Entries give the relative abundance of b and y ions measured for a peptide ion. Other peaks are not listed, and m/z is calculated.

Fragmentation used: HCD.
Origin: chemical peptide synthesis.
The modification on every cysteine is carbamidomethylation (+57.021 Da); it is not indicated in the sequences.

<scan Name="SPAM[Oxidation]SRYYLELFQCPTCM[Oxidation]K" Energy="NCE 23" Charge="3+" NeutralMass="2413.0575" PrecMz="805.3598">
<moz>147.11 294.15 326.64 403.16 406.66 454.18 470.69 486.72 543.26 544.22 600.76 607.78 652.28 664.32 737.86 801.88 812.31 881.90 940.37 972.42 980.95 1006.46 1079.98 1085.51 1087.44 1115.49 1134.48 1200.52 1214.55 1327.64 1329.56 1474.70</moz>
<rel>8 10 3 2 17 12 21 5 18 25 16 84 88 100 44 77 76 54 50 5 4 5 4 9 49 9 5 13 26 21 3 10</rel>
<ann>"y1" "y2" "y5^2+" "b4" "y6^2+" "y3" "y7^2+" "b8^2+" "b9^2+" "y8^2+" "y9^2+" "b10^2+" "y5" "b11^2+" "b12^2+" "b13^2+" "y6" "b14^2+" "y7" "b8" "b16^2+" "y15^2+" "y16^2+" "b9" "y8" "y17^2+" "b18^2+" "y9" "b10" "b11" "y10" "b12"</ann>
</scan>

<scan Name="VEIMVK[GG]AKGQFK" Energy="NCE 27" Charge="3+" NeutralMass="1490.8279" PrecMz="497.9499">
<moz>147.11 229.12 294.18 342.20 422.24 460.77 473.24 479.26 510.30 575.82 607.36 632.37 678.39 696.89 920.53 1019.60 1150.64</moz>
<rel>3 33 3 3 2 8 2 6 21 45 3 100 7 35 5 4 1</rel>
<ann>"y1" "b2" "y2" "b3" "y3" "y7^2+" "b4" "y4" "y8^2+" "y9^2+" "y5" "y10^2+" "y6" "y11^2+" "y7" "y8" "y9"</ann>
</scan>

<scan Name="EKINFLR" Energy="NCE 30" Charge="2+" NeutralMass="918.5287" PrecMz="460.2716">
<moz>175.12 258.14 288.20 371.23 435.27 549.31 632.34 662.40 745.42</moz>
<rel>19 6 5 5 10 37 3 100 1</rel>
<ann>"y1" "b2" "y2" "b3" "y3" "y4" "b5" "y5" "b6"</ann>
</scan>

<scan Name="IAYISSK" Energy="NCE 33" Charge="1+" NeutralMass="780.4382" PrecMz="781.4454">
<moz>147.11 185.13 234.14 321.18 348.19 434.26 461.28 548.31 597.32 668.36</moz>
<rel>14 30 24 84 100 44 8 4 32 14</rel>
<ann>"y1" "b2" "y2" "y3" "b3" "y4" "b4" "b5" "y5" "y6"</ann>
</scan>

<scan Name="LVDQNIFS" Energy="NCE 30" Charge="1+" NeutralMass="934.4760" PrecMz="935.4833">
<moz>213.16 253.12 328.19 456.25 570.29 683.37 830.44</moz>
<rel>40 7 24 24 100 57 6</rel>
<ann>"b2" "y2" "b3" "b4" "b5" "b6" "b7"</ann>
</scan>

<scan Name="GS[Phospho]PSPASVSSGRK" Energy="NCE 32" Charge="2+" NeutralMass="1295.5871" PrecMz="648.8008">
<moz>147.11 360.24 409.11 444.75 447.27 488.26 534.30 536.79 633.37 720.40 791.44 888.49 975.52 1072.57</moz>
<rel>1 2 2 45 5 5 21 34 11 20 11 100 35 2</rel>
<ann>"y1" "y3" "b4" "y9^2+" "y4" "y10^2+" "y5" "y11^2+" "y6" "y7" "y8" "y9" "y10" "y11"</ann>
</scan>

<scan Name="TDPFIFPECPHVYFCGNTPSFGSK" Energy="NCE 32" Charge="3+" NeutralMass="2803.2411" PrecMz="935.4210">
<moz>147.11 217.08 234.14 291.17 314.13 438.23 461.20 525.27 574.29 622.32 723.37 800.86 837.41 849.39 894.43 929.41 993.93 1042.45 1054.46 1107.48 1115.99 1172.53 1201.53 1246.06 1294.59 1364.59 1463.66 1600.72 1697.77</moz>
<rel>8 16 6 22 22 22 38 8 25 90 14 17 3 21 17 17 5 100 17 17 78 14 27 6 5 51 19 5 17</rel>
<ann>"y1" "b2" "y2" "y3" "b3" "y4" "b4" "y5" "b5" "y6" "y7" "y14^2+" "y8" "y15^2+" "y9" "y16^2+" "y17^2+" "y18^2+" "y10" "b9" "y19^2+" "y20^2+" "y11" "y21^2+" "y22^2+" "y12" "y13" "y14" "y15"</ann>
</scan>

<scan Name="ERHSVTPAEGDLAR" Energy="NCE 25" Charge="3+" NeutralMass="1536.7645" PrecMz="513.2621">
<moz>175.12 246.16 255.62 286.15 305.16 355.68 359.24 404.21 414.71 423.21 439.73 465.24 474.27 504.25 510.24 531.29 532.76 590.27 609.31 660.33 710.36 731.37 828.42 878.45 929.47</moz>
<rel>2 2 3 1 13 42 5 4 100 2 14 29 3 14 5 25 2 2 22 25 46 17 54 3 7</rel>
<ann>"y1" "y2" "b4^2+" "b2" "b5^2+" "b6^2+" "y3" "b7^2+" "y8^2+" "b3" "b8^2+" "y9^2+" "y4" "b9^2+" "b4" "y5" "b10^2+" "b11^2+" "b5" "y6" "b6" "y7" "y8" "b8" "y9"</ann>
</scan>

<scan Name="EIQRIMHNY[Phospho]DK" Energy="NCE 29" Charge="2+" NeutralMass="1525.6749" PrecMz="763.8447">
<moz>147.11 262.14 505.17 511.76 527.29 619.21 633.28 640.38 642.78 690.79 699.32 756.27 771.42 887.31 908.48 1022.52</moz>
<rel>7 15 31 14 17 40 24 9 10 100 16 31 35 18 57 18</rel>
<ann>"y1" "y2" "y3" "b8^2+" "b4" "y4" "b9^2+" "b5" "y9^2+" "b10^2+" "y10^2+" "y5" "b6" "y6" "b7" "b8"</ann>
</scan>

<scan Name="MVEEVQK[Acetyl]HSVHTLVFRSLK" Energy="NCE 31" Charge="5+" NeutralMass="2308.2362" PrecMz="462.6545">
<moz>147.11 231.12 260.20 375.24 429.59 431.78 475.28 482.30 531.98 550.83 574.67 607.69 643.88 650.40 650.70 712.41 749.47 797.46 861.49 862.55 911.03 963.60 1286.76</moz>
<rel>100 27 25 10 6 8 20 24 35 29 9 36 30 48 26 48 75 45 9 47 11 58 7</rel>
<ann>"y1" "b2" "y2" "y6^2+" "y11^3+" "y7^2+" "y12^3+" "y8^2+" "y13^3+" "y9^2+" "y14^3+" "y15^3+" "y11^2+" "y5" "y16^3+" "y12^2+" "y6" "y13^2+" "y14^2+" "y7" "y15^2+" "y8" "y11"</ann>
</scan>

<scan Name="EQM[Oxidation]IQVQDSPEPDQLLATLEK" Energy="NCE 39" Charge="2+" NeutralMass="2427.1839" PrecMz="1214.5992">
<moz>147.11 258.11 276.16 389.24 405.14 490.29 518.23 561.32 646.29 674.41 745.35 787.49 915.55 1127.63 1353.73 1440.76</moz>
<rel>22 100 33 26 85 48 11 52 7 44 7 15 15 37 15 7</rel>
<ann>"y1" "b2" "y2" "y3" "b3" "y4" "b4" "y5" "b5" "y6" "b6" "y7" "y8" "y10" "y12" "y13"</ann>
</scan>